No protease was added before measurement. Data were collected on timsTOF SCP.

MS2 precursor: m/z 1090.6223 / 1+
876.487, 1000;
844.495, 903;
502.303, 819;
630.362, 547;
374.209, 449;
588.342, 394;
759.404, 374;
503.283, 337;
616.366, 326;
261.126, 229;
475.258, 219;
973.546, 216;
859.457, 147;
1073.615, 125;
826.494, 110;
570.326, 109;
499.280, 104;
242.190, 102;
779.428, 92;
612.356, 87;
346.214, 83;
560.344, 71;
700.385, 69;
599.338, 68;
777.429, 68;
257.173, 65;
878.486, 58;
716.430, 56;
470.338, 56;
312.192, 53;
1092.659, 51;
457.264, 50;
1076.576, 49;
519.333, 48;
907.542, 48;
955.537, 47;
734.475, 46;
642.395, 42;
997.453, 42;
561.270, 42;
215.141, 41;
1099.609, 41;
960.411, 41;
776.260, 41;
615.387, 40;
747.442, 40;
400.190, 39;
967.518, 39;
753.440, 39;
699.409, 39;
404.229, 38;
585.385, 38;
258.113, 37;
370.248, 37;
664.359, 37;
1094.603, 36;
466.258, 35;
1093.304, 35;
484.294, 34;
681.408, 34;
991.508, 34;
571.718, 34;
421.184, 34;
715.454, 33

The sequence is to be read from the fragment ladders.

The neutral mass calculated from the precursor m/z 1090.6223 and charge 1+ is 1089.615 Da.

The y ladder begins at 19.018 (water plus a proton) and is read from the C-terminus:
y? 503.283: +484.265 = an unresolved gap
y? 616.366: +113.083 = L/I
y? 779.428: +163.062 = Y
y? 876.487: +97.059 = P
The whole peptide (MH+) lies 214.14 above the last y ion, matching a gap consistent with L/I + T

From a start of one proton (1.007), the b ions read from the N-terminal end:
b2 215.141: +214.134 = a gap consistent with L/I + T
b3 312.192: +97.051 = P
b4 475.258: +163.066 = Y
b5 588.342: +113.084 = L/I
b6 716.430: +128.088 = K
b7 844.495: +128.065 = Q
b8 973.546: +129.051 = E
Whole peptide (MH+, less water) minus the last b ion: 99.07 = V

These steps get as far as <gap 214.134>PYLKQEV, leaving the gaps open. L is written for L/I.

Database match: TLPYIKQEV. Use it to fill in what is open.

TL weighs 214.132, for the gap of 214.134.
Total: 1089.607 Da calculated, 1089.615 Da from the precursor.

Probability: 0.99
Peaks accounted for:
503.283 y4
616.366 y5 +I
779.428 y6 +Y
876.487 y7 +P
215.141 b2 +TL
312.192 b3 +P
475.258 b4 +Y
588.342 b5 +I
716.430 b6 +K
844.495 b7 +Q
973.546 b8 +E
599.338 y5-NH3
859.457 y7-NH3
570.326 b5-H2O
699.409 b6-NH3
826.494 b7-H2O
955.537 b8-H2O
560.344 a5
242.190 internal IK
258.113 internal QE
261.126 internal PY
370.248 internal IKQ
374.209 internal LPY
502.303 internal PYIK
630.362 internal PYIKQ
759.404 internal PYIKQE